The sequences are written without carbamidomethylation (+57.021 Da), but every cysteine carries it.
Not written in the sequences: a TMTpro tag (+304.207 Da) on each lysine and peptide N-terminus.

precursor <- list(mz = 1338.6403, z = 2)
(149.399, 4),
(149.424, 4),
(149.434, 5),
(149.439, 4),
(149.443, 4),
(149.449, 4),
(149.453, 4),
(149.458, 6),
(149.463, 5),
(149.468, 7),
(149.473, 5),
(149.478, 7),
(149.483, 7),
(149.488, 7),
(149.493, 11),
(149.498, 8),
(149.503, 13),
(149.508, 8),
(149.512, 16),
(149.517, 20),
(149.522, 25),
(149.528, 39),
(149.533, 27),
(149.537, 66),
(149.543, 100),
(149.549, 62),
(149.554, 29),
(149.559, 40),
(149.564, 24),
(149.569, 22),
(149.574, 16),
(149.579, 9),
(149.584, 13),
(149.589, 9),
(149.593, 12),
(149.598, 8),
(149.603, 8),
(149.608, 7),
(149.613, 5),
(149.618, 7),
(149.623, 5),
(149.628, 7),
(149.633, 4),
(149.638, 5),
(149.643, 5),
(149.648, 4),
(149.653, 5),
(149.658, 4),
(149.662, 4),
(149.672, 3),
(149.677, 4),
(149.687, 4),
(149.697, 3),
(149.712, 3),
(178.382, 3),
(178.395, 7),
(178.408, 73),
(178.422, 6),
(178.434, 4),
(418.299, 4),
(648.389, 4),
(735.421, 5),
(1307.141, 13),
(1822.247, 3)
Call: LTESPCALVASQYGWSGNM(ox)ER [60%]; other [40%]
Neutral mass: 2675.266 Da
Marked peaks: 735.42: b4, 648.39: b3, 418.30: b1

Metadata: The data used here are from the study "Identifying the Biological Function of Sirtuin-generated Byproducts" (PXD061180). The sample was sourced from Homo sapiens. Conditions of this sample: strain: HCT116; material: cell lysate; extract: soluble fraction after 48-58 °C heat gradient; multiplexed treatments: water control, O-acetyl-ADP-ribose, ADP-ribose, nicotinamide, NAD, AMP (1 mM each). Protein cleavage by trypsin. Instrument: Orbitrap Fusion Lumos; fragmentation: HCD.